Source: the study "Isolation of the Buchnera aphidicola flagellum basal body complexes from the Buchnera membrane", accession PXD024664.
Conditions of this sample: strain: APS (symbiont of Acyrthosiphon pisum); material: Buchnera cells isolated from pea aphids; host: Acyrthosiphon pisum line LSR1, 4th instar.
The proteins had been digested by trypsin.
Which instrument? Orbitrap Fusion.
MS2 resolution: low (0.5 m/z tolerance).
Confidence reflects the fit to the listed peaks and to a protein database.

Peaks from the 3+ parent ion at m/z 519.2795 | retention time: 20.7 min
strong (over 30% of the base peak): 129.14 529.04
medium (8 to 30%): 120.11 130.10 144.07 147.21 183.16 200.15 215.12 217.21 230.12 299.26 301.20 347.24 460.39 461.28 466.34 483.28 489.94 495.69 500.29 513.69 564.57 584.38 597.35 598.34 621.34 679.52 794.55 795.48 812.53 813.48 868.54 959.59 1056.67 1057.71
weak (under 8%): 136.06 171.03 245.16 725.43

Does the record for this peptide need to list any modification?
No, none to report.

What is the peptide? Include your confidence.
AKDNAPFSQHISLK
Posterior probability: 99%

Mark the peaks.
Imm-F 120.11
y1-H2O 129.14
y1 147.21
b2-NH3 183.16
b2 200.15
b4^2 215.12
b6^2 or y5^2 299.26
y3 347.24
y4 460.39
b5-NH3 483.28
y13^3 495.69
b5 500.29
precursor-H2O^3 513.69
y9^2 529.04
y10^2 564.57
b6 or y5 597.35
y11^2 621.34
y6 725.43
y7-H2O 794.55
y7 812.53
y8 or b9 959.59
y9 1056.67
y9 M+1 1057.71

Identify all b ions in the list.
b2, b4 and b5.

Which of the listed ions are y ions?
y1, y3, y4, y6, y7, y9, y10, y11 and y13.

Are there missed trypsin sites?
1: after K2.

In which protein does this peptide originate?
PTS system mannitol-specific EIICBA component (mtlA, P57635), residues 433 to 446.